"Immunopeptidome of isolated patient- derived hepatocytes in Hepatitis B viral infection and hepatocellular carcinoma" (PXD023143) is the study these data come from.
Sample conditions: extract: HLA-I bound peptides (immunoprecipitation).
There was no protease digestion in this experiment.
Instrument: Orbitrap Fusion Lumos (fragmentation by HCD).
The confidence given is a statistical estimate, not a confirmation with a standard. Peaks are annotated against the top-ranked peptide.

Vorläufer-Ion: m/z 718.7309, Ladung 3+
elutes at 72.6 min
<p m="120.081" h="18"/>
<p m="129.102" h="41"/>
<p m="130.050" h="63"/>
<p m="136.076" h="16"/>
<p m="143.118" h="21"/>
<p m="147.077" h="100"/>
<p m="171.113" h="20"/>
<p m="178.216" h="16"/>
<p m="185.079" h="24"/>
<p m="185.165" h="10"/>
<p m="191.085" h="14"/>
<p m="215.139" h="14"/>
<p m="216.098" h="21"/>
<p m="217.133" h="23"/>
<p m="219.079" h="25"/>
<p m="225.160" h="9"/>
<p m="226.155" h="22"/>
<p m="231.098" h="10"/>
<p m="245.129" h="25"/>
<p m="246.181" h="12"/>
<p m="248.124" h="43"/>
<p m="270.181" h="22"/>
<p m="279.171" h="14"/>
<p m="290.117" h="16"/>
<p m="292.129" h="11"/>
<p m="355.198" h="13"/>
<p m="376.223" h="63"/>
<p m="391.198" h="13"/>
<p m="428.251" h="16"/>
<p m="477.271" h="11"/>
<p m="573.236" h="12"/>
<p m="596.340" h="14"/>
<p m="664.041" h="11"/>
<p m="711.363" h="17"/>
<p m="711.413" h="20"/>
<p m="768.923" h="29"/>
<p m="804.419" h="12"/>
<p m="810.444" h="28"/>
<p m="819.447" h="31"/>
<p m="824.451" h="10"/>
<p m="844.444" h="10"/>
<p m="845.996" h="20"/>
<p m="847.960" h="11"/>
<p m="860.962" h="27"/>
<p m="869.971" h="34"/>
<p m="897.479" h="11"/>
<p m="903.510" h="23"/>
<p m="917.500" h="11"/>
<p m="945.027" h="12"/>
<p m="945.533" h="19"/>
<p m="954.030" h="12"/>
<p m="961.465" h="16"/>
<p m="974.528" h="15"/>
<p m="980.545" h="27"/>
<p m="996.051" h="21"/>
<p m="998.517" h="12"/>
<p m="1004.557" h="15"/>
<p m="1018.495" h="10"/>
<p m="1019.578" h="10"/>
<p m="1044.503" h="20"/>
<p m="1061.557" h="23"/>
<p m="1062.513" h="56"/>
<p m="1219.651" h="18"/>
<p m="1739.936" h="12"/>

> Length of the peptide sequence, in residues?
Residues: 21.

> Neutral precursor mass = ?
Result 2153.171 Da; calc: (m/z − 1.00728) × 3.

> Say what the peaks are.
- 147.077: y1
- 248.124: y2
- 804.419: y7
- 917.500: y8
- 974.528: y9
- 1061.557: y10
- 171.113: b2
- 270.181: b3
- 980.545: b10
- 845.996: b17 2+
- 903.510: b18 2+
- 954.030: b19 2+
- 1004.557: b20 2+
- 130.050: y1-NH3
- 231.098: y2-NH3
- 945.027: b19-H2O 2+
- 996.051: b20-NH3 2+
- 143.118: a2
- 355.198: int. PKE
- 596.340: int. PKEGAL
- 945.533: b19-H2O 2+ isotope

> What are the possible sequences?
- GLVPKEGALDLSGLRAIDTTQ 99%

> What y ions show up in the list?
y1, y2, y7, y8, y9 and y10.

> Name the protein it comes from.
Phosphoenolpyruvate carboxykinase [GTP], mitochondrial (PCK2, Q16822), residues 574 to 594.

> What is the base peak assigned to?
m/z 147.077 is assigned as y1, that is, the last residue (Q), charge 1+.

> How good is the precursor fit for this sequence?
Using the theoretical m/z of 718.7303, one obtains an error of +0.8 ppm.